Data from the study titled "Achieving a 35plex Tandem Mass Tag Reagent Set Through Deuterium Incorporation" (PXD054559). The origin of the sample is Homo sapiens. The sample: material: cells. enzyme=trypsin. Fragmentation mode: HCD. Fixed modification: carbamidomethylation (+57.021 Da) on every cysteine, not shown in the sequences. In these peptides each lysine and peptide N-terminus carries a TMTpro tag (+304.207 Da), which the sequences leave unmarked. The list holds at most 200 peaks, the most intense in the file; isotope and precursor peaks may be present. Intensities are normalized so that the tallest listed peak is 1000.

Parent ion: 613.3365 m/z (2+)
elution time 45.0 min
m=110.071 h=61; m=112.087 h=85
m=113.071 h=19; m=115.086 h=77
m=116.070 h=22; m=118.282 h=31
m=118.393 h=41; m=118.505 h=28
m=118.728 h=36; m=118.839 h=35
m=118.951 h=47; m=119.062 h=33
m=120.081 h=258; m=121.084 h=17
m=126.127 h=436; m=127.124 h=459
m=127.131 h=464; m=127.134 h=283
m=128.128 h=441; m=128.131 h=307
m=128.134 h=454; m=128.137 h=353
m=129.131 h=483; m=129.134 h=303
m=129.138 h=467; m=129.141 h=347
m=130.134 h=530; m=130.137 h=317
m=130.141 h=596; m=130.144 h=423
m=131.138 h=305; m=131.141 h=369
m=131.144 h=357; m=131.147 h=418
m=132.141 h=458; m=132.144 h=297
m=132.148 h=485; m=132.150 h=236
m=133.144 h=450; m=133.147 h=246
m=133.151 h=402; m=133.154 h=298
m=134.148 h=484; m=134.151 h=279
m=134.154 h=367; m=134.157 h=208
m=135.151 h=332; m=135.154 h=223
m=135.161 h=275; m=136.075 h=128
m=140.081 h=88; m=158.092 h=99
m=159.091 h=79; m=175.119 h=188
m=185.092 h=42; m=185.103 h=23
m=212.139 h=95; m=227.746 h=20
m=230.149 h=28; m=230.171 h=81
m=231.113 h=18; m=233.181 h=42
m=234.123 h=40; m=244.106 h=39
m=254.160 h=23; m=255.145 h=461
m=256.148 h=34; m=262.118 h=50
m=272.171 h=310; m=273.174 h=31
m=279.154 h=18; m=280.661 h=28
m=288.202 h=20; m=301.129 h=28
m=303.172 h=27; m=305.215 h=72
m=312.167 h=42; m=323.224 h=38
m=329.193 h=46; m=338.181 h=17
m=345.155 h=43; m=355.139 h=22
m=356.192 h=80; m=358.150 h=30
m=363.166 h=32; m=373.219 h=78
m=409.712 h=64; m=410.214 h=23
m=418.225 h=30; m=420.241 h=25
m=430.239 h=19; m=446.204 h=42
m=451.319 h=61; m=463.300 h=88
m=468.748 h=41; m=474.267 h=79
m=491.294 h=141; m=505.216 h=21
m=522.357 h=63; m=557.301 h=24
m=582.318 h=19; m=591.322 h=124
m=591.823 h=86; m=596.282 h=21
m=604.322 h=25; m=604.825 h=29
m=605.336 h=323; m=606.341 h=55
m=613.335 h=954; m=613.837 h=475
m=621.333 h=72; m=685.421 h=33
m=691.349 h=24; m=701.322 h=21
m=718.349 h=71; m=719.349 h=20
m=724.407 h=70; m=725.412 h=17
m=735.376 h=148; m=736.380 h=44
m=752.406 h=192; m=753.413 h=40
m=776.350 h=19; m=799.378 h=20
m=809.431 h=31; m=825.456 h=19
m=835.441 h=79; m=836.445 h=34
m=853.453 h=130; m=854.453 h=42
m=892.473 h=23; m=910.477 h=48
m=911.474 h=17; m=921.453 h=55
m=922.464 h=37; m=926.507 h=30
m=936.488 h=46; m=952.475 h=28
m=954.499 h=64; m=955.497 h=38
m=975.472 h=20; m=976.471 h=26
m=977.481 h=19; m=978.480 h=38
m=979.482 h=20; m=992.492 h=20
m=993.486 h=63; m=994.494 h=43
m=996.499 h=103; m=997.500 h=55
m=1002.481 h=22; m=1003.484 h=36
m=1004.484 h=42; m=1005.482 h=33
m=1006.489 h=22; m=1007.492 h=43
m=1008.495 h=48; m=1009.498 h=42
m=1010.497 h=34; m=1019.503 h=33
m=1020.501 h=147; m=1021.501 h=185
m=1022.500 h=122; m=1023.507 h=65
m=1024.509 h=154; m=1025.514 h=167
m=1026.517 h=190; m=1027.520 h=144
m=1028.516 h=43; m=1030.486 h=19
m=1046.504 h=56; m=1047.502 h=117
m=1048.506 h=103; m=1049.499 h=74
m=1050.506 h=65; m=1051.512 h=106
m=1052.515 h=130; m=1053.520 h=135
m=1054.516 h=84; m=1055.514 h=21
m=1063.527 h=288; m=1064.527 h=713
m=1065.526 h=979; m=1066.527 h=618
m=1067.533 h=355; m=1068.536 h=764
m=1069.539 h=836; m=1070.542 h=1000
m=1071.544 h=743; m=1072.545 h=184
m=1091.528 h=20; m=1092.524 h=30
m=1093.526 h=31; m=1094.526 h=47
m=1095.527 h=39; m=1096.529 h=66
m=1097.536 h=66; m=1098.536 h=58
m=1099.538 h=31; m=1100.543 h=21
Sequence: WNFTTPR
Estimated probability: 99%
Modified residues: only the fixed ones; Formula: C51[13C]7H85N13[15N]2O14; Calculated monoisotopic mass: 1224.6576 Da; Bonds covered: 6 of 6; Source protein: Cytoskeleton-associated protein 5 (CKAP5, Q14008); Order not fixed by the main ion series: none
Annotation: 112.087 Imm-R-NH3, 120.081 Imm-F, 121.084 Imm-F isotope, 126.127 tag reporter, 127.124 tag reporter, 127.131 tag reporter, 127.134 tag reporter, 128.128 tag reporter, 128.131 tag reporter, 128.134 tag reporter, 128.137 tag reporter, 129.131 tag reporter, 129.134 tag reporter, 129.138 tag reporter, 129.141 tag reporter, 130.134 tag reporter, 130.137 tag reporter, 130.141 tag reporter, 130.144 tag reporter, 131.138 tag reporter, 131.141 tag reporter, 131.144 tag reporter, 131.147 tag reporter, 132.141 tag reporter, 132.144 tag reporter, 132.148 tag reporter, 132.150 tag reporter, 133.144 tag reporter, 133.147 tag reporter, 133.151 tag reporter, 133.154 tag reporter, 134.148 tag reporter, 134.151 tag reporter, 134.154 tag reporter, 134.157 tag reporter, 135.151 tag reporter, 135.154 tag reporter, 135.161 tag reporter, 158.092 y1-NH3, 159.091 Imm-W, 175.119 y1, 254.160 y2-H2O, 255.145 y2-NH3, 256.148 y2-NH3 isotope, 272.171 y2, 273.174 y2 isotope, 305.215 whole tag, 345.155 internal NFT-H2O, 356.192 y3-NH3, 363.166 internal NFT, 373.219 y3, 463.300 a1, 474.267 y4, 491.294 b1, 604.825 p-NH3++, 605.336 b2, 606.341 b2 isotope, 613.335 p++, 613.837 p++ isotope, 621.333 y5, 718.349 y6-NH3, 719.349 y6-NH3 isotope, 724.407 a3, 725.412 a3 isotope, 735.376 y6, 736.380 y6 isotope, 752.406 b3, 753.413 b3 isotope, 825.456 a4, 835.441 b4-H2O, 836.445 b4-H2O isotope, 853.453 b4, 854.453 b4 isotope, 926.507 a5, 936.488 b5-H2O, 954.499 b5, 955.497 b5 isotope